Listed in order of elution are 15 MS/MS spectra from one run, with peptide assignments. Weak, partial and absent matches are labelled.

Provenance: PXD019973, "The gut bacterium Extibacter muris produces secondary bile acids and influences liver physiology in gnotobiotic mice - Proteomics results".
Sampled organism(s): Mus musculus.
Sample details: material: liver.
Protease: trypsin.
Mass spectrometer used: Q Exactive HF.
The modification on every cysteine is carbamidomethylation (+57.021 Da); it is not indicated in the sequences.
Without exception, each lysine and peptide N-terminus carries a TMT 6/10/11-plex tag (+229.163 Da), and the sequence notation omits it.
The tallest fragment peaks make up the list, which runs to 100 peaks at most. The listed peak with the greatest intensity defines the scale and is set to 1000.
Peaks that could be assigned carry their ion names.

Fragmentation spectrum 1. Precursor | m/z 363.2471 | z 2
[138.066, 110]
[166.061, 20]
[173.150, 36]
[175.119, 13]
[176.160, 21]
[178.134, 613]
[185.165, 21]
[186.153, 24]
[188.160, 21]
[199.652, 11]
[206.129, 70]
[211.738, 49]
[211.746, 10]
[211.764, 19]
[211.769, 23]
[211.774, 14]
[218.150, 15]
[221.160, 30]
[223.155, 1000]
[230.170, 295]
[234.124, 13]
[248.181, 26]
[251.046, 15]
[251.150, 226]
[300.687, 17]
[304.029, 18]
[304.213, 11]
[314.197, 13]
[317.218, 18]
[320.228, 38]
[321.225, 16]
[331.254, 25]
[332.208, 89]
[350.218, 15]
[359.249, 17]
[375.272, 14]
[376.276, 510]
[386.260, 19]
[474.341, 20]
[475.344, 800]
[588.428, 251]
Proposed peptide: none found

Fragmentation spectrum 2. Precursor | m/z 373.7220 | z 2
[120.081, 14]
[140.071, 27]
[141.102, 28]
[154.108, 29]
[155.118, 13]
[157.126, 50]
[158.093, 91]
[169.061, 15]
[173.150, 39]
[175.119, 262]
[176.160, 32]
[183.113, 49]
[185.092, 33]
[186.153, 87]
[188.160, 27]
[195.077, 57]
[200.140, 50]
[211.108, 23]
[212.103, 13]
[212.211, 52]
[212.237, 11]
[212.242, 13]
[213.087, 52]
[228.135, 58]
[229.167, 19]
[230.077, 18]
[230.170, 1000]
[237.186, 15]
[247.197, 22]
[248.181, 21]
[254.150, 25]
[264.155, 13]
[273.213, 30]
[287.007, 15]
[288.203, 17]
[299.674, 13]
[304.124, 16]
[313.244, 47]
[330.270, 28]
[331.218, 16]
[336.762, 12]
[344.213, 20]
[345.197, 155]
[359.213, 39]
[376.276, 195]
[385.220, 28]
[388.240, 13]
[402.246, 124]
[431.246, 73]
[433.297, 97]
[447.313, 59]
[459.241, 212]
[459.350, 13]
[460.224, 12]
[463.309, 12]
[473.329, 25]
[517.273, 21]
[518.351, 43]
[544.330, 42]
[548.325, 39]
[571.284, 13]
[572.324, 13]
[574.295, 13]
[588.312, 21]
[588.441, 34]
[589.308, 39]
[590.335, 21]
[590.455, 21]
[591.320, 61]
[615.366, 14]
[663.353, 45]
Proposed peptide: not identified

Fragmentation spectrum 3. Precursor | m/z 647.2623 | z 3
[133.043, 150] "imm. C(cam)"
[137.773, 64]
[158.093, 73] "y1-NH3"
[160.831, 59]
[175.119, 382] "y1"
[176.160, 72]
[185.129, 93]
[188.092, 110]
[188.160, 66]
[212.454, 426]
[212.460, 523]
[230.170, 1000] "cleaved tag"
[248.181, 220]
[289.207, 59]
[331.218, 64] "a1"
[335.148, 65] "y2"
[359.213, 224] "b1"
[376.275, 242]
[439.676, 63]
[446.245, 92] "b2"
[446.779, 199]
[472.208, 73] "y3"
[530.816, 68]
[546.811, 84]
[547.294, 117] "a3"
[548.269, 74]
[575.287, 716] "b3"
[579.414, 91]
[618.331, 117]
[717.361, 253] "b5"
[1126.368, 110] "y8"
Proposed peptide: ESEAAPSSCCCHCR
Probability: 0.98
Modified residues: only the fixed ones
Precursor mass error: +0.4 ppm
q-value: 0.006
Stretches of unproven order: S7-C11

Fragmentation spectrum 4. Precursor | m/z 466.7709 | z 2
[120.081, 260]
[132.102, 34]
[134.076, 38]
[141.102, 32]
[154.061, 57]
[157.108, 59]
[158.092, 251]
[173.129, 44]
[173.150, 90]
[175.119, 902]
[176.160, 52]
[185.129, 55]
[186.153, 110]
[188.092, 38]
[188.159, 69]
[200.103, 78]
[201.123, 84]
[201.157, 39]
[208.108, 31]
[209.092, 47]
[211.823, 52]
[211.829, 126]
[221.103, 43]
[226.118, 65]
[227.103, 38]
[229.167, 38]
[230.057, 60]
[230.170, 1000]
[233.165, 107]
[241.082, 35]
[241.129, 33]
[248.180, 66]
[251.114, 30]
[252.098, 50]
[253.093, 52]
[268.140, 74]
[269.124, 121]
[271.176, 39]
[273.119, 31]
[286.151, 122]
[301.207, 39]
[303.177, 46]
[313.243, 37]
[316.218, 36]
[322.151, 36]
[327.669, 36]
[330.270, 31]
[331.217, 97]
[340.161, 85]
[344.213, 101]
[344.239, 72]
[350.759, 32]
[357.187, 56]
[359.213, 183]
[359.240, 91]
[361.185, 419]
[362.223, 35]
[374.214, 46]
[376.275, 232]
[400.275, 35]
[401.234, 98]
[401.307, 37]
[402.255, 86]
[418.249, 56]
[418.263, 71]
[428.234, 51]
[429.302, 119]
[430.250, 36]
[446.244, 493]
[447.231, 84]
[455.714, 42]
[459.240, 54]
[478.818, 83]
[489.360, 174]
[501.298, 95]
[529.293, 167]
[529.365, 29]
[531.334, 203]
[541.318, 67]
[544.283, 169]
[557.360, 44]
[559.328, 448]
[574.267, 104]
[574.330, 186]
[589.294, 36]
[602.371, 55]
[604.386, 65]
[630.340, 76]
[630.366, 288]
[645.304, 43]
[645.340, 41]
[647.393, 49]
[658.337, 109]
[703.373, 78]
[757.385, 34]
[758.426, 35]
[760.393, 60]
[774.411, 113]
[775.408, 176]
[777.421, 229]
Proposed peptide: no reliable match

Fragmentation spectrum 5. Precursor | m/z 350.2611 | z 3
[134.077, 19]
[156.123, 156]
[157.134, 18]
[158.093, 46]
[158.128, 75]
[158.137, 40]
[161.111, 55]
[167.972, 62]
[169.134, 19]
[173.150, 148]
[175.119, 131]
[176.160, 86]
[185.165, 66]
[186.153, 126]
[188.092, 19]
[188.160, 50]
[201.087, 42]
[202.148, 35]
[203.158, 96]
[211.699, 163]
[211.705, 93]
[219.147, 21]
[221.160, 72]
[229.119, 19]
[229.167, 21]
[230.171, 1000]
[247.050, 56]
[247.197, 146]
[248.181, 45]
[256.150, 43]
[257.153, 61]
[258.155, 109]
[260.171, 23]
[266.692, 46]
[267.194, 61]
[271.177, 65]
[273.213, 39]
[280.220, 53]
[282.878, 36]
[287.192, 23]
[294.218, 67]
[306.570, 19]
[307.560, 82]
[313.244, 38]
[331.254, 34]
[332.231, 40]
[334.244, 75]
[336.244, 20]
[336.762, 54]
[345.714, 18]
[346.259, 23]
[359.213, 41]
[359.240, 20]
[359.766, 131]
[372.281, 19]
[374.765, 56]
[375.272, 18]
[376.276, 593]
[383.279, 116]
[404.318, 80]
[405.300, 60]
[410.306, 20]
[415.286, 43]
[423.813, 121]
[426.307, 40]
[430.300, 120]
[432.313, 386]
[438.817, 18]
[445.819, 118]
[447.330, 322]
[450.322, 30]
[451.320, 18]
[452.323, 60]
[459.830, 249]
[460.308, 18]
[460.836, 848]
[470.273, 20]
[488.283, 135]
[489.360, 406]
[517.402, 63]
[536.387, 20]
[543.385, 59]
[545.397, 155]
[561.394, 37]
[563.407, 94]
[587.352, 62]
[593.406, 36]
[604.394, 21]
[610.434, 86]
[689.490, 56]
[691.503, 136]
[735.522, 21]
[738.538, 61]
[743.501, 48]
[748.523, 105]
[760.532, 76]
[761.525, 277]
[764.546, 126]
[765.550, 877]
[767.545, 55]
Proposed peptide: unidentified

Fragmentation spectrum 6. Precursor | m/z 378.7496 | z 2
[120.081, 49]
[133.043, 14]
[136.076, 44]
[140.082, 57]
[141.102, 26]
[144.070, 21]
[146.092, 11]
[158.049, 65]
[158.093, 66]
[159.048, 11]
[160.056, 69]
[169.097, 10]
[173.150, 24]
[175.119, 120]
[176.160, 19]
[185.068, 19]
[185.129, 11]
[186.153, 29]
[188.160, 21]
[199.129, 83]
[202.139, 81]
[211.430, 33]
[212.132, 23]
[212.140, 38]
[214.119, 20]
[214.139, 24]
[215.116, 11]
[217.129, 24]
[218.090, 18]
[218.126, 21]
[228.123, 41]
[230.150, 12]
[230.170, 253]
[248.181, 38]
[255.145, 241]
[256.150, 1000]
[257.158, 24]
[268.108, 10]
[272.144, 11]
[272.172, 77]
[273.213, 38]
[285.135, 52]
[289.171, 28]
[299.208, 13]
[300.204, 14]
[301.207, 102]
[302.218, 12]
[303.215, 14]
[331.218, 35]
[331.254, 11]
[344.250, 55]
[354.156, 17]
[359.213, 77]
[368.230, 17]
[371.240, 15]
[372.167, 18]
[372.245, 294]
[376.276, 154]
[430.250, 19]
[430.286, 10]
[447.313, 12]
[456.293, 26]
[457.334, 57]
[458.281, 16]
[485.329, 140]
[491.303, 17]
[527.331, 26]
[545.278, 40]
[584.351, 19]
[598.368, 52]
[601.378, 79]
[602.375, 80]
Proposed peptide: unidentified

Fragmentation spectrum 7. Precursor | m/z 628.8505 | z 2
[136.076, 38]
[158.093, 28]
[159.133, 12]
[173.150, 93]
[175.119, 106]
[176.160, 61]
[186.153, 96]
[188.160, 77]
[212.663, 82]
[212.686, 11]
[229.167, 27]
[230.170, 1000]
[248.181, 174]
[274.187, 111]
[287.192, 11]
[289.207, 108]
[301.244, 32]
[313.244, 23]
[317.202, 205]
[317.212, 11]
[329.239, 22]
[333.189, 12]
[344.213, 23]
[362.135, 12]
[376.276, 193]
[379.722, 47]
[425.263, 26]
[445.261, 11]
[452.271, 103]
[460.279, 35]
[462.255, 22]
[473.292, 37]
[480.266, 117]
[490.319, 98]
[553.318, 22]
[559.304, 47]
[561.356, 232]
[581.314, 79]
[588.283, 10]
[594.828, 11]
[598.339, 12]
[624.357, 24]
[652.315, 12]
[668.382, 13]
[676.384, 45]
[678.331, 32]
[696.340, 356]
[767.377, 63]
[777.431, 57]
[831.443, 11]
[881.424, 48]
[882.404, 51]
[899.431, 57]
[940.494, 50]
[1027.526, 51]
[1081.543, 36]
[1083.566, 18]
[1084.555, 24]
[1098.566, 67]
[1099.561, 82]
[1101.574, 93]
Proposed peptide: unassigned

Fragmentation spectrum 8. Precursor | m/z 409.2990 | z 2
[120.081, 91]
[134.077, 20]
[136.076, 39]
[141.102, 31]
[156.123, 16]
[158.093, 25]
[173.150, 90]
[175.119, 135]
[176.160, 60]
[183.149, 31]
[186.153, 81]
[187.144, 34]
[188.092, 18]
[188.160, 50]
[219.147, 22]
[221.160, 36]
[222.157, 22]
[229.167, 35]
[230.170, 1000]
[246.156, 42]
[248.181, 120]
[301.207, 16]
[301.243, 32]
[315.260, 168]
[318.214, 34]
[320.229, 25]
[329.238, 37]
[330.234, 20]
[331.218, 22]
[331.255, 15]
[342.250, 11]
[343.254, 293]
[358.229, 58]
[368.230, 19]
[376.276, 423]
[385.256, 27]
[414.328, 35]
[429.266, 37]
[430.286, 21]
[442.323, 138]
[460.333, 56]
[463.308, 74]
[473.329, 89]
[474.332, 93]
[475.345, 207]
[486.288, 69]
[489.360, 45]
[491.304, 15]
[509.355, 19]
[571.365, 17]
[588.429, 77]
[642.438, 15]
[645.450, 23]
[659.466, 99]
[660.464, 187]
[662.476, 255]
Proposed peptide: none found

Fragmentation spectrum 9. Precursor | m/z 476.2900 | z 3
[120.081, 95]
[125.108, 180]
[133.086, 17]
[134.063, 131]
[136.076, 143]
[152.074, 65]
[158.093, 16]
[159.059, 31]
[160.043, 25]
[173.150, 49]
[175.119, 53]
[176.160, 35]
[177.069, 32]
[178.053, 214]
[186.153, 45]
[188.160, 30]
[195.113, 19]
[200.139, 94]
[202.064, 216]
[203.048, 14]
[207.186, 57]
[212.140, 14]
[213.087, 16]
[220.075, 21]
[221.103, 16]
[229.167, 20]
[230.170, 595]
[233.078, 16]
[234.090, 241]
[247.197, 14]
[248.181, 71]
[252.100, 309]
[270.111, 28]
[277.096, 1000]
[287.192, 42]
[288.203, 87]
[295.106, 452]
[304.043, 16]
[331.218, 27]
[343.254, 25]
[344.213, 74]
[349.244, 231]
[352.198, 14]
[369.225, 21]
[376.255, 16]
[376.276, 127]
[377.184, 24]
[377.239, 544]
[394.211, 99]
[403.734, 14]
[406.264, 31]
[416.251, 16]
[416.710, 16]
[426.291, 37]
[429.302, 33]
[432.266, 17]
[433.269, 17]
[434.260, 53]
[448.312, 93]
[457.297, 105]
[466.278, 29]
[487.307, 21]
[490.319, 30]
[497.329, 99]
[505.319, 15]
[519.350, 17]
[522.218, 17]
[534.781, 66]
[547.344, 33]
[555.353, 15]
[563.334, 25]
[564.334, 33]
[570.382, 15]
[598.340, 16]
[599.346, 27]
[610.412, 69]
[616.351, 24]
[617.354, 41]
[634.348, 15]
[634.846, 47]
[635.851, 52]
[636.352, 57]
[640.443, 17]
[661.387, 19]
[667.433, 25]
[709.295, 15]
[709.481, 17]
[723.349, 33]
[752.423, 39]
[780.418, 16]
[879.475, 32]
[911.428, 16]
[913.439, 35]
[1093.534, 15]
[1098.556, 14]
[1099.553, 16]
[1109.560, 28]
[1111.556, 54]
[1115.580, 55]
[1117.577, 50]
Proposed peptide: not identified

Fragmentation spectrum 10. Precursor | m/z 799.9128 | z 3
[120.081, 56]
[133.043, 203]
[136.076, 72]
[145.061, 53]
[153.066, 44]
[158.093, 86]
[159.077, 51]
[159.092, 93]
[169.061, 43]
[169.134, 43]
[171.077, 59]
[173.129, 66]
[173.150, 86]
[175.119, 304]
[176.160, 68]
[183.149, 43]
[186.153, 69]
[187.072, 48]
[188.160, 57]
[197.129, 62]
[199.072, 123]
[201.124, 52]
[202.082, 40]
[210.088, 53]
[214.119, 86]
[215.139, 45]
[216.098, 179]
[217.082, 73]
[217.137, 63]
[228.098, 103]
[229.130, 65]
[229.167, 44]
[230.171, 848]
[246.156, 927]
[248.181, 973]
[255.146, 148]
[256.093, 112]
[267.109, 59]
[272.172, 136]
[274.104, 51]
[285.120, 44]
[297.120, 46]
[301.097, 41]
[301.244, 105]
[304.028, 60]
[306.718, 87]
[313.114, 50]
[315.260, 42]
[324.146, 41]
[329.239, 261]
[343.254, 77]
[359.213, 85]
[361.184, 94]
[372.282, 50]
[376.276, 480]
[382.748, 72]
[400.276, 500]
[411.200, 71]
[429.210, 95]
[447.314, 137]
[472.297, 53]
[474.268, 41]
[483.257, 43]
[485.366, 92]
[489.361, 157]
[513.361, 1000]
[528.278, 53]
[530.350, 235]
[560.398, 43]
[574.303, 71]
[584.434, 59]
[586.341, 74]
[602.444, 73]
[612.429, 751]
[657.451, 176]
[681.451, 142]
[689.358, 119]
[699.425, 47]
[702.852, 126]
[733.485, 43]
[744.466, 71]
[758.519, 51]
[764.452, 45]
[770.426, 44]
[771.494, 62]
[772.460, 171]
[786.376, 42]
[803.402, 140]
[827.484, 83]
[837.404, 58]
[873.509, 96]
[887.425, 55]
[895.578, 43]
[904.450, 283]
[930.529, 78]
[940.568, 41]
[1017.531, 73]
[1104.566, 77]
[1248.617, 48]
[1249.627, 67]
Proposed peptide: no confident match
Seems to contain ions of: VALVCTGSEGSSITNSQLDAR, 3+, precursor 798.74. Ions: y1 (175.119); y2 (246.156); y3 (361.184); b2 (400.276); y4 (474.268); b3 (513.361); b4 (612.429); y6 (689.358); b5 (772.460); y7 (803.402); b6 (873.509); y8 (904.450); b7 (930.529); y9 (1017.531); y10 (1104.566); y12 (1248.617)

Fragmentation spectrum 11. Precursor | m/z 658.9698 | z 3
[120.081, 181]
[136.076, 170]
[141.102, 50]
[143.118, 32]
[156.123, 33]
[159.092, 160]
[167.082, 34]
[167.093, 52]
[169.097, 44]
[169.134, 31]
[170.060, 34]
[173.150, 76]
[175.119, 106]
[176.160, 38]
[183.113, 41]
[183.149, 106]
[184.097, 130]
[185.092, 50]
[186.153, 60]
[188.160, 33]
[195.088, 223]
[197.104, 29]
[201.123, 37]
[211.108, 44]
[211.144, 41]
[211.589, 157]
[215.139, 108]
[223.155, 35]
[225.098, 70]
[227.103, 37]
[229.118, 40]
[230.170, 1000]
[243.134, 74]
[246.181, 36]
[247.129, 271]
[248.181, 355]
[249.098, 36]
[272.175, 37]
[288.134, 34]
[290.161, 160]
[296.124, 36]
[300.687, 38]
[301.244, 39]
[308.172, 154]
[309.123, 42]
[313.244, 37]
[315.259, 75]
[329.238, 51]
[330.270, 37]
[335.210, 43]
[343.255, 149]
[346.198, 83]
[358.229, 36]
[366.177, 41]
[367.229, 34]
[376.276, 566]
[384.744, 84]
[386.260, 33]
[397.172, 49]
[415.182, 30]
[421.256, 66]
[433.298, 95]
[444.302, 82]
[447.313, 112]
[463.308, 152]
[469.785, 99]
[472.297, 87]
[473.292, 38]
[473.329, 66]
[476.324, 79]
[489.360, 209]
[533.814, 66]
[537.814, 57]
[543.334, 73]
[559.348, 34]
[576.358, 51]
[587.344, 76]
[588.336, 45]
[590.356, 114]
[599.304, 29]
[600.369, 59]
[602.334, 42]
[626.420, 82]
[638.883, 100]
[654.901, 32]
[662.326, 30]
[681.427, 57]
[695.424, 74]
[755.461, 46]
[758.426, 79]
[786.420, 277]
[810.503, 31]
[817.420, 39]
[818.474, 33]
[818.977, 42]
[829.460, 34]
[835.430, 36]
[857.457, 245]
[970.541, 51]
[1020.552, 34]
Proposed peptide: none found

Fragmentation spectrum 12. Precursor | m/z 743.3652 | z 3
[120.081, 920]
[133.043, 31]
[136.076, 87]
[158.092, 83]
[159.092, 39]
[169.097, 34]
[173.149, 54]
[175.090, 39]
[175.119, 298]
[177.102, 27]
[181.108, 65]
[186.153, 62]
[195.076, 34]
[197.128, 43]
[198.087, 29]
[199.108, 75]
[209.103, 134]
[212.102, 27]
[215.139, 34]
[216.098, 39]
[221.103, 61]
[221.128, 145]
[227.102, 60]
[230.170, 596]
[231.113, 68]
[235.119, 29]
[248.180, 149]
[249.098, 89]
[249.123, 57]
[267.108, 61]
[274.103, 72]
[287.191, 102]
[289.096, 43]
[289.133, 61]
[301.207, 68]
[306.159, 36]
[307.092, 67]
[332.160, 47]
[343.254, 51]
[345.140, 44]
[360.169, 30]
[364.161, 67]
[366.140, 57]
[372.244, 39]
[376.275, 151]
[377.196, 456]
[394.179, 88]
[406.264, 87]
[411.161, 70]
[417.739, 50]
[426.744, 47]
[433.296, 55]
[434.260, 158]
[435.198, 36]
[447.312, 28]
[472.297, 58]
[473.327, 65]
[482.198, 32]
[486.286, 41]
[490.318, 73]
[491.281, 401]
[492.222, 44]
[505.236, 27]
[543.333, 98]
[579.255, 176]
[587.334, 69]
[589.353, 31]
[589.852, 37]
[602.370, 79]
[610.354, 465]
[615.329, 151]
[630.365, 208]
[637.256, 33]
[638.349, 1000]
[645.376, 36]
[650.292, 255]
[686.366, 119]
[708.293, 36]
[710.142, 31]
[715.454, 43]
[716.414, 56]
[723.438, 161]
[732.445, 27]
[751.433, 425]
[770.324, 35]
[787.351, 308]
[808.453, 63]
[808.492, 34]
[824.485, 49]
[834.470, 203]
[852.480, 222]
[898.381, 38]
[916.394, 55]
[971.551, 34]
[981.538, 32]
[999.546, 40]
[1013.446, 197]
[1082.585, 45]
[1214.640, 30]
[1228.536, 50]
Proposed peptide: not identified

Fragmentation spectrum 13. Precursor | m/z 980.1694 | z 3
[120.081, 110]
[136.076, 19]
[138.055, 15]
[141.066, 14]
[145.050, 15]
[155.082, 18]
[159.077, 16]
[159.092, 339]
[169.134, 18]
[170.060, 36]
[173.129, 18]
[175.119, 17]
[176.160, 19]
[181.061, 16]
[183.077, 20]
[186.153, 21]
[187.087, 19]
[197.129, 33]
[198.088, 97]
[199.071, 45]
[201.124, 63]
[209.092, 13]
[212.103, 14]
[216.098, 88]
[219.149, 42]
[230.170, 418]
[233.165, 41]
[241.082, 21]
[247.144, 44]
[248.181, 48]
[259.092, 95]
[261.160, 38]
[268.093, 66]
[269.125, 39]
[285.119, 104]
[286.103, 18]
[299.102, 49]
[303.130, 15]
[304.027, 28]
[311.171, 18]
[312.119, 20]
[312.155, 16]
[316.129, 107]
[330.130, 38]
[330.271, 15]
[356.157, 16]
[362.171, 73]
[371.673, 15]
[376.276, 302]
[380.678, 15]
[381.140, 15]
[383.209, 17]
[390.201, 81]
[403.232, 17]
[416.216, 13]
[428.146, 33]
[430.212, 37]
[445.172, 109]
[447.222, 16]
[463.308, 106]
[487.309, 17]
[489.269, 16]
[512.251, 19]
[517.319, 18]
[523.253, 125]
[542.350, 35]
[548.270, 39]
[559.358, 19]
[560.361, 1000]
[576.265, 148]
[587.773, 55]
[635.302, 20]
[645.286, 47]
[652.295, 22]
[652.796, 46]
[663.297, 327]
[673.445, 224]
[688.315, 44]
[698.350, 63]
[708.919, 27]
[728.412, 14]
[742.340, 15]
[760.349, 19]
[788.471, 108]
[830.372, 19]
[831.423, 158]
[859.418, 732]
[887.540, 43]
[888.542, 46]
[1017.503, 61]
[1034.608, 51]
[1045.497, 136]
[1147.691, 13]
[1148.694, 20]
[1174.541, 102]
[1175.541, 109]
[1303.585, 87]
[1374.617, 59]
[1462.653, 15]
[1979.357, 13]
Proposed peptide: none found
Seems to contain ions of: CGESPVWEEASQSLLFVDIPSK, 3+, precursor 979.51. Ions: y1 (376.276); b2 (447.222); y2 (463.308); y3 (560.361); b3 (576.265); b4 (663.297); y4 (673.445); b5 (760.349); y5 (788.471); b6 (859.418); y6 (887.540); y7 (1034.608); b7 (1045.497); y8 (1147.691); b8 (1174.541); b9 (1303.585); b10 (1374.617)

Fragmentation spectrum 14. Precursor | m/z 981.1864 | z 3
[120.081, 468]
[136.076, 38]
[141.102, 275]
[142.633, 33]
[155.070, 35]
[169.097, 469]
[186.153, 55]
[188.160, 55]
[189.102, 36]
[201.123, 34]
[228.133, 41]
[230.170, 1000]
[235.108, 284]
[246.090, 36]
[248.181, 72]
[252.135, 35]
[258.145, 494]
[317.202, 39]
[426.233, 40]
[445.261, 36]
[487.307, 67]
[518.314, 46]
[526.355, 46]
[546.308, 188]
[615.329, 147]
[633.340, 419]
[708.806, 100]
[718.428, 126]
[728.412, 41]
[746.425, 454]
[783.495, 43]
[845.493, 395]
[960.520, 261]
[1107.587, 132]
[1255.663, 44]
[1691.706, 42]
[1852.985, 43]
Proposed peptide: not identified

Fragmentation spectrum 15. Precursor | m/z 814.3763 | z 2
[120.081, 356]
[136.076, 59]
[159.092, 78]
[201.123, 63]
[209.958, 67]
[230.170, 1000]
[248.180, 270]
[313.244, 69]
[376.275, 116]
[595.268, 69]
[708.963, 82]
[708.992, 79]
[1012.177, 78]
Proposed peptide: unknown